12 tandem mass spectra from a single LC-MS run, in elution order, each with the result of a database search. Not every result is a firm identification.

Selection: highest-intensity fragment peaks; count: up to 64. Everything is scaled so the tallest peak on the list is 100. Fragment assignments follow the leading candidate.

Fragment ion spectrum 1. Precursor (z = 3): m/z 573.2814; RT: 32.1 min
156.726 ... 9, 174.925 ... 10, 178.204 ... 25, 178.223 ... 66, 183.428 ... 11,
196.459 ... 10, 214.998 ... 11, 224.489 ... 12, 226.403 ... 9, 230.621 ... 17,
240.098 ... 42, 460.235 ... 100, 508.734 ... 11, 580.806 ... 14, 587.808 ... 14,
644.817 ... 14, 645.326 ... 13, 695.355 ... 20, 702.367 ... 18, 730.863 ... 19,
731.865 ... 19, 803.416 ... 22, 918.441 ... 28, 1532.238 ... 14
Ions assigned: nothing assigned
Potential peptides: no peptide assigned
Observed mass: 1716.822 Da

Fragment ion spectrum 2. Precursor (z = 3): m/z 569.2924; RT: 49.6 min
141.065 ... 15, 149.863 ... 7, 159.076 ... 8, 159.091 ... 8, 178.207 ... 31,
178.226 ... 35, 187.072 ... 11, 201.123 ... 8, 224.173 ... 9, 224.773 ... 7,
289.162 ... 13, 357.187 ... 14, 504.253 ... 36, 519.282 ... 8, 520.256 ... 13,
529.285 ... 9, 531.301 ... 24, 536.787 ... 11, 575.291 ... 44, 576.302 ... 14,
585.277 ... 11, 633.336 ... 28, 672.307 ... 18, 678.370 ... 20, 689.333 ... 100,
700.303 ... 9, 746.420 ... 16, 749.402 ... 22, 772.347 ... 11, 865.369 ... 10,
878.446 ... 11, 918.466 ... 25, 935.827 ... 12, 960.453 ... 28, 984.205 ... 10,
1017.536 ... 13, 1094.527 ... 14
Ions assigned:
  689.333 y6
  575.291 y5
  504.253 y4
  960.453 y9
  633.336 b4
  918.466 b7
  672.307 y6-17
  746.420 b5
  357.187 b2
  520.256 b3
  1017.536 b8
Potential peptides:
* NK[+114.0429]YLIN[+0.9840]GVNANNTR, 0.90
Chemical formula: C71H116N24O25
Observed mass: 1704.855 Da

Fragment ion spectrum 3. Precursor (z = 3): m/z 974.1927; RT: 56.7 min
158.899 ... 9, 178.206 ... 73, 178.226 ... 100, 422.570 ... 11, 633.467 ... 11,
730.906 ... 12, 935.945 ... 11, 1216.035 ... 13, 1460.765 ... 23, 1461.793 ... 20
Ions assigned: nothing assigned
Potential peptides: unidentified
Observed mass: 2919.556 Da

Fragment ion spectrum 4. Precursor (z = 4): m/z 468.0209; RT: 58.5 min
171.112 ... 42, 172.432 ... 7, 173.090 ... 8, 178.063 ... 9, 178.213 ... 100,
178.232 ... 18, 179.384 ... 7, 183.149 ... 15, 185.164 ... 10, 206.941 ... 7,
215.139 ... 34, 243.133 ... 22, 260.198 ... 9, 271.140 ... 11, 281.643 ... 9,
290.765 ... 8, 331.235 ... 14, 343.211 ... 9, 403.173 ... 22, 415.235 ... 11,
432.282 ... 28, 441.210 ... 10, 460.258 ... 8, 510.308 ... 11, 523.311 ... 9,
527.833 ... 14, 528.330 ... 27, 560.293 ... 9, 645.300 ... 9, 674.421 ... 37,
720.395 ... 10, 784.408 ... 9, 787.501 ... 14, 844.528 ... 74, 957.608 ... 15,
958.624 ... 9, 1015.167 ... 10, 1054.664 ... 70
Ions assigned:
  844.528 y7
  1054.664 y9
  171.112 b2
  674.421 y5
  215.139 LE-28 internal
  432.282 y4
  243.133 LE internal
  957.608 y8
  787.501 y6
  527.833 y9^2
  331.235 y3
  510.308 K[+114.0429]PLG internal
  260.198 y2
  645.300 LEC[+57.0215]K[+114.0429] internal
  173.090 TA internal
Potential peptides:
* AVLEC[+57.0215]K[+114.0429]PLGIK[+114.0429]TALK, 0.90
Chemical formula: C82H145N23O24S
Observed mass: 1868.054 Da

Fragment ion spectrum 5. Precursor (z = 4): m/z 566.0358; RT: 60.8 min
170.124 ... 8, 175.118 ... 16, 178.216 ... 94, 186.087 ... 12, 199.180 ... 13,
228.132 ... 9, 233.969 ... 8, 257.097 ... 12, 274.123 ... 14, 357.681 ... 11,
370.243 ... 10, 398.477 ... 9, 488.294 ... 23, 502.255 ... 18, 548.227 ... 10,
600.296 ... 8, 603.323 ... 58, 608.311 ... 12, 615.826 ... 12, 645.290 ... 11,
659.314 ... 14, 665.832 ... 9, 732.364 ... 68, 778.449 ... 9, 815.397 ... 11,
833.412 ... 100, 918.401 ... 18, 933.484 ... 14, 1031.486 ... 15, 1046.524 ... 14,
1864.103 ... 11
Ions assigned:
  833.412 y6
  732.364 y5
  603.323 y4
  488.294 y3
  918.401 b7
  175.118 y1
  1031.486 b8
  1046.524 y8
  274.123 b2
  186.087 AN internal
  608.311 b10^2
  615.826 y10^2
  815.397 y6-18
  357.681 y5-18^2
  600.296 DEK[+114.0429]I internal
Potential peptides:
* LC[+57.0215]GTDEK[+114.0429]ILANVTEDAK[+114.0429]R, 0.75
Observed mass: 2260.114 Da

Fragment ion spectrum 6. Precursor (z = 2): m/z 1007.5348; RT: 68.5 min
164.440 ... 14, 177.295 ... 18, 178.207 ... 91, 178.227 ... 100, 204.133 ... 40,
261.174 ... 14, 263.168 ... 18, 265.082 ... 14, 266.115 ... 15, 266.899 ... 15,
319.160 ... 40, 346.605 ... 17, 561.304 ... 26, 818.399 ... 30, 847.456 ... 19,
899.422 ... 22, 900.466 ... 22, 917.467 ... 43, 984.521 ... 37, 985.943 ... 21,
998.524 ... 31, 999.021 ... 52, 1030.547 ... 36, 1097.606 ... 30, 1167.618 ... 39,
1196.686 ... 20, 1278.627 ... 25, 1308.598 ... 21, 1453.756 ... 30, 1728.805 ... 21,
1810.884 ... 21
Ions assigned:
  999.021 p-17^2
  917.467 y7
  319.160 y3
  204.133 y2
  1167.618 y9
  984.521 b8
  1030.547 y8
  998.524 p-18^2
  1453.756 b12
  818.399 y6
  1097.606 b9
  561.304 y4
  1278.627 y10-17
  900.466 y14^2
  1196.686 b10
  847.456 b7
Potential peptides:
* ITVEYLQHIVEQK[+114.0429]N[+0.9840]GK, 0.45
Observed mass: 2013.055 Da

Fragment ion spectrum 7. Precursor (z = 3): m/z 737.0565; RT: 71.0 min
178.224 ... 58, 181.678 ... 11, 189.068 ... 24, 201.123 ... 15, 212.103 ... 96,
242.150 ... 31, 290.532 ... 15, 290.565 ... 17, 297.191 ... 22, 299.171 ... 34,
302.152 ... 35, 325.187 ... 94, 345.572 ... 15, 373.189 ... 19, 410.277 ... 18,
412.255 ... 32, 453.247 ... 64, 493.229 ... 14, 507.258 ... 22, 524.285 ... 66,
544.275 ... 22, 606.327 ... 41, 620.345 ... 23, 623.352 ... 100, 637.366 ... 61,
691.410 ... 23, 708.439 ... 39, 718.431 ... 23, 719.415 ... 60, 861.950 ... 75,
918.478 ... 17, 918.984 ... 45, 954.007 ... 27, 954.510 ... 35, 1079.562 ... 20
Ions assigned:
  861.950 y14^2
  918.984 y15^2 isotope
  954.510 y16^2 isotope
  302.152 b3
  954.007 y16^2
  189.068 b2
  544.275 y4
  1079.562 y9
  373.189 b4
  918.478 y15^2
Potential peptides:
* MGLALSSLNK[+114.0429]HVEAVAYYK as its M+1 isotope, 0.90
Chemical formula: C99H158N26O29S
Observed mass: 2208.148 Da (M+1 peak)

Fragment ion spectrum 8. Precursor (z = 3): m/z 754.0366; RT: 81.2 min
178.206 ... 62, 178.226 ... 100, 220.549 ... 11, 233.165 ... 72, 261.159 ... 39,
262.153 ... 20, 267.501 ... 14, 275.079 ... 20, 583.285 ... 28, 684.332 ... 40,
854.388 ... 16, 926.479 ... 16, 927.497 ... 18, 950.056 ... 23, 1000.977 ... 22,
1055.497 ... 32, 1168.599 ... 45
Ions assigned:
  233.165 a2
  1168.599 y9
  684.332 y6
  261.159 b2
  1055.497 y8
  583.285 y5
  275.079 NC[+57.0215] internal
  262.153 y2
  926.479 y7
Potential peptides:
* FINC[+57.0215]LEDSILEK[+114.0429]TSAYSR, 0.90
Chemical formula: C97H154N26O34S
Observed mass: 2259.088 Da

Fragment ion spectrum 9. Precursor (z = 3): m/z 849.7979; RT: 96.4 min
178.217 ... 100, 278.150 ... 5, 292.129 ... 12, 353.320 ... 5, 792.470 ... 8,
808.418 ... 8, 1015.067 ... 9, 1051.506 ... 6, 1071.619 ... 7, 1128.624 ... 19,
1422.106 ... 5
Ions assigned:
  1128.624 y19^2
  292.129 b2
  1015.067 y17^2
  792.470 y14^2
  1071.619 y18^2
  278.150 y2
Potential peptides:
* YQNIW[+31.9898]NINLQLRPSLITGIMK, 0.35
Observed mass: 2546.372 Da

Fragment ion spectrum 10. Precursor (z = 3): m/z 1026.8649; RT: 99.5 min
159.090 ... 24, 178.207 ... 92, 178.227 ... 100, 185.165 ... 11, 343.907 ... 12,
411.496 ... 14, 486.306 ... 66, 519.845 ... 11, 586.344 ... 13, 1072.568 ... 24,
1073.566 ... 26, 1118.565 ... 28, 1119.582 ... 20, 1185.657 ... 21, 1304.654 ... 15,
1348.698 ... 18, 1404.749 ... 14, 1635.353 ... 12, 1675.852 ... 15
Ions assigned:
  486.306 y3
  1118.565 b8
  1073.566 y9 isotope
  159.090 Imm-W
  1072.568 y9
  1185.657 y10
  1348.698 y11
  1675.852 y14
  1304.654 b9
Potential peptides:
* IK[+114.0429]DYLEELWVQAQYITDAEGLPK[+114.0429]K, 0.25
Observed mass: 3077.573 Da

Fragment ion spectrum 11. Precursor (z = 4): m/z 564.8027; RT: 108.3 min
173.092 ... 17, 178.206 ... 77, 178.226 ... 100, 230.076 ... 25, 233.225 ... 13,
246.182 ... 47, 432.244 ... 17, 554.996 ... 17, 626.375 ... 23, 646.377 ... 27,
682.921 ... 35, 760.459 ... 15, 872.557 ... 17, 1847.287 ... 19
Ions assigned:
  246.182 y2
  682.921 y11^2
  646.377 y6
  230.076 ND internal
  626.375 y10^2
  432.244 y4
  173.092 b2
Potential peptides:
* TADN[+0.9840]FNDILK[+114.0429]HLLTLADVK, 0.45
* TADNFN[+0.9840]DILK[+114.0429]HLLTLADVK, 0.45
Observed mass: 2255.182 Da

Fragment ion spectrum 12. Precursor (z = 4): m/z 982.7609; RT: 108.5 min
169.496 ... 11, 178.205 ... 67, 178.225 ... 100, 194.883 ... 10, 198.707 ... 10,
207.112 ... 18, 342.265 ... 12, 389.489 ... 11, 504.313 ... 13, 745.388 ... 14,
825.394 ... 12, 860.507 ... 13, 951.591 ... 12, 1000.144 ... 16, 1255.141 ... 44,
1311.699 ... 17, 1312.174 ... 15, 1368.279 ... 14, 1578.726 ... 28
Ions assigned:
  1255.141 y20^2
  1578.726 y13
  207.112 a2
  1311.699 y21^2
  860.507 PLFFK[+114.0429]I internal
  825.394 y14^2
Potential peptides:
* SFSTAVTEQLQLLPLFFK[+114.0429]IAPVENDNSYDELKR as its M+1 isotope, 0.55
Observed mass: 3927.014 Da (M+1 peak)

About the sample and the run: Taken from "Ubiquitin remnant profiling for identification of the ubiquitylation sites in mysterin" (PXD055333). Sample organism: Homo sapiens. Recorded for this sample: strain: HEK293T; material: cells; genotype: mysterin RING finger and RZ finger mutant (H4014N/H4509A) overexpression; extract: K-ε-GG ubiquitin remnant peptide enrichment. Proteolysis: trypsin. Data were collected with HCD fragmentation on Orbitrap Fusion Lumos.